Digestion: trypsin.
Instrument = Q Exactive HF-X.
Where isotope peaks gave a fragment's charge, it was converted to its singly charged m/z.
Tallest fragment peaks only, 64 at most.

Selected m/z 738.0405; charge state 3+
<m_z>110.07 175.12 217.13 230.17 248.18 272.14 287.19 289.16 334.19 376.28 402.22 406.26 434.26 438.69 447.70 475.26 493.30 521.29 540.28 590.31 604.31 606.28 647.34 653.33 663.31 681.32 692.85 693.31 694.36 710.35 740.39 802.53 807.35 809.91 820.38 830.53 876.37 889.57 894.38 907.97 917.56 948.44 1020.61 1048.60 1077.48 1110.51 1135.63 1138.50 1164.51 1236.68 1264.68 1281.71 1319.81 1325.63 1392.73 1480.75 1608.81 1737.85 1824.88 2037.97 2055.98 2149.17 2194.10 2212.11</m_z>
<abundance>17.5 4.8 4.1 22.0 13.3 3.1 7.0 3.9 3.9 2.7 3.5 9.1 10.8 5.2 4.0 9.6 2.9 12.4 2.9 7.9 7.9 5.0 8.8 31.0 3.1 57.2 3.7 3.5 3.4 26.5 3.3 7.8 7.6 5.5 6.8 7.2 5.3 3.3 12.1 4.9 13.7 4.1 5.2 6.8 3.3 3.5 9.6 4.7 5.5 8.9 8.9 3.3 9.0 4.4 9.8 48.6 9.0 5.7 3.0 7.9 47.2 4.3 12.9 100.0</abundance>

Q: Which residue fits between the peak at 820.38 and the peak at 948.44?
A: Gap of 128.06 observed, consistent with residue mass 128.06 for glutamine (Q).

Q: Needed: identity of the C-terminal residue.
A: Arginine (R)

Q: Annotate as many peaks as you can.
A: {"y1": 175.12, "whole tag": 230.17, "y3-NH3": 272.14, "y3": 289.16, "y5": 475.26, "y6": 604.31, "b9++": 740.39, "a3": 802.53, "y8": 820.38, "b3": 830.53, "a4": 889.57, "b4": 917.56, "y9": 948.44, "a5": 1020.61, "b5": 1048.60, "y10": 1077.48, "b6": 1135.63, "y11": 1164.51, "a7": 1236.68, "b7": 1264.68, "b8": 1392.73, "b10": 1608.81, "b11": 1737.85, "b12": 1824.88, "prec": 2212.11}

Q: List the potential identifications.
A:
* [+229.1629]-K[+229.1629]GWSMSEQSEESVGGR: 0.99

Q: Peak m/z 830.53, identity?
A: The ion b3 gives the peak at m/z 830.53; it corresponds to the first 3 residues (KGW), charge 1+.

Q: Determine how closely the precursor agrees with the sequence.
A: The m/z should be 738.0405 in theory, so the error is 0.0 ppm.